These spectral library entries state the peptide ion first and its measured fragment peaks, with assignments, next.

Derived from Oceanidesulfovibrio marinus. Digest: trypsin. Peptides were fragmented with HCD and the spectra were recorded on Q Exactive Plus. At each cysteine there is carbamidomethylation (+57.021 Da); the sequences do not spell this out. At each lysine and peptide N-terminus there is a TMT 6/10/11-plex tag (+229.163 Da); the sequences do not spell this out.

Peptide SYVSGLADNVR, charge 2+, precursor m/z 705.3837
114.128 : 2.4
136.076 : 2.1 imm(Y)
142.097 : 2.5
158.092 : 2.2 y1-NH3
175.119 : 26.3 y1
175.156 : 3.6
176.340 : 2.8
230.076 : 2.1 internal DN
230.170 : 31.6 intact tag
247.128 : 3.8
248.180 : 2.6
257.160 : 5.6 y2-NH3
274.187 : 4.2 y2
289.207 : 4.4 a1
301.664 : 3.7
311.018 : 2.9
312.155 : 10.5
315.259 : 2.1
317.202 : 15.1 b1
318.165 : 2.1
343.253 : 3.1
353.216 : 2.6
355.194 : 5.3
371.203 : 6.0 y3-NH3
376.274 : 5.9
388.230 : 100.0 y3
404.729 : 5.6
430.286 : 4.6
452.269 : 3.5 a2
457.250 : 3.8
480.265 : 13.7 b2
485.245 : 3.9 y4-H2O
486.231 : 3.8 y4-NH3
490.318 : 4.1
503.256 : 15.9 y4
512.315 : 2.2
538.307 : 3.7
542.348 : 2.2
543.370 : 4.2
551.338 : 3.7 a3
574.294 : 3.9 y5
579.334 : 12.7 b3
666.364 : 7.6 b4
673.867 : 2.9
683.364 : 3.8
683.692 : 5.0
696.379 : 8.0 precursor-H2O 2+
709.384 : 2.1
723.387 : 8.9 b5
744.402 : 2.7 y7
808.468 : 5.5
831.431 : 9.3 y8
836.473 : 12.5 b6
907.508 : 11.4 b7
925.517 : 3.7
930.498 : 4.0 y9
1022.536 : 32.2 b8
1093.561 : 6.6 y10
1136.574 : 4.8 b9
1180.594 : 3.5
1181.598 : 3.9
1235.642 : 2.3 b10
1251.634 : 7.2
1252.635 : 16.3
Probability: 0.99

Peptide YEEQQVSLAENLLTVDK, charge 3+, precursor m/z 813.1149
110.071 : 4.3
120.081 : 23.0
136.076 : 7.2 imm(Y)
159.091 : 4.3
175.119 : 6.2
200.139 : 5.9 internal QV-CO
201.087 : 13.1 internal AE
201.123 : 5.2 internal SL
228.134 : 8.5 internal QV
230.170 : 23.8 intact tag
244.093 : 6.8 internal EN
258.156 : 3.9
263.139 : 7.4
272.160 : 4.7 internal SLA
297.155 : 5.1
315.129 : 13.2 internal AEN
322.154 : 5.7
357.176 : 4.8 internal ENL
363.118 : 25.4
376.275 : 70.6 y1
390.190 : 8.1
398.705 : 6.3
401.201 : 5.9 internal SLAE
428.214 : 9.9 internal LAEN
454.221 : 19.0
462.187 : 15.9
491.302 : 100.0 y2
503.755 : 21.8
515.246 : 5.2
522.277 : 5.4 b2
529.752 : 4.9
538.266 : 33.3
547.272 : 17.5
575.272 : 4.0
583.318 : 4.5
586.412 : 5.7
588.351 : 6.5
590.370 : 38.8 y3
594.808 : 30.5
603.812 : 4.1
628.329 : 4.7
639.332 : 14.3
647.318 : 8.1
651.318 : 9.1 b3
691.418 : 70.6 y4
779.377 : 12.5 b4
781.910 : 9.2
786.493 : 4.8 y5-H2O
803.404 : 4.2
804.503 : 40.0 y5
817.417 : 42.1
867.402 : 4.8
907.435 : 28.8 b5
917.591 : 4.6 y6
988.485 : 5.0 b6-H2O
1006.504 : 32.2 b6
1031.630 : 5.9 y7
1052.481 : 5.1
1075.525 : 13.2 b7-H2O
1093.536 : 16.0 b7
1188.608 : 6.6 b8-H2O
1206.622 : 13.7 b8
1277.655 : 9.3 b9
1406.695 : 4.6 b10
Probability: 0.99

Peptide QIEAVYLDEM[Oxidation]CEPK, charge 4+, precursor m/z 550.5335
102.055 : 16.3 imm(E)
110.071 : 9.7
120.081 : 8.1
133.043 : 5.4 imm(C(cam))
136.076 : 50.0 imm(Y)
143.118 : 3.0
155.081 : 4.7
159.091 : 11.6
167.055 : 2.9
175.119 : 5.7
185.128 : 7.5
199.071 : 5.6
221.084 : 8.1
221.434 : 4.2
222.162 : 3.1
225.042 : 5.6
226.118 : 3.4
229.118 : 3.0 internal LD
230.170 : 18.2 intact tag
237.168 : 16.6 y2 2+
239.095 : 19.0
245.077 : 3.9 internal DE
248.180 : 8.7
249.159 : 7.2
256.165 : 15.8
290.079 : 6.9 internal CE
295.103 : 7.4
298.211 : 3.9
299.061 : 5.0
300.681 : 5.3
336.200 : 5.6
341.253 : 3.9
343.254 : 2.9
358.228 : 9.1 b1
369.121 : 6.8
369.249 : 9.9
374.101 : 4.6 internal DEM[Oxidation]-H2O
376.275 : 35.0 y1
392.111 : 6.7 internal DEM[Oxidation]
392.180 : 4.6 internal YLD
433.296 : 3.7
437.115 : 2.9 internal EM[Oxidation]C
471.312 : 12.5 b2
472.323 : 5.0
473.328 : 100.0 y2
482.335 : 3.1
505.318 : 19.8
518.297 : 4.8
519.788 : 3.0
523.309 : 3.3
535.536 : 5.9
535.788 : 6.1
591.367 : 5.1
600.354 : 22.4 b3
602.368 : 5.3 y3
618.402 : 20.1
671.392 : 45.7 b4
682.852 : 3.3
731.485 : 10.2
762.399 : 5.5 y4
770.460 : 27.2 b5
774.462 : 4.1
933.524 : 8.1 b6
1002.518 : 3.1
Probability: 0.99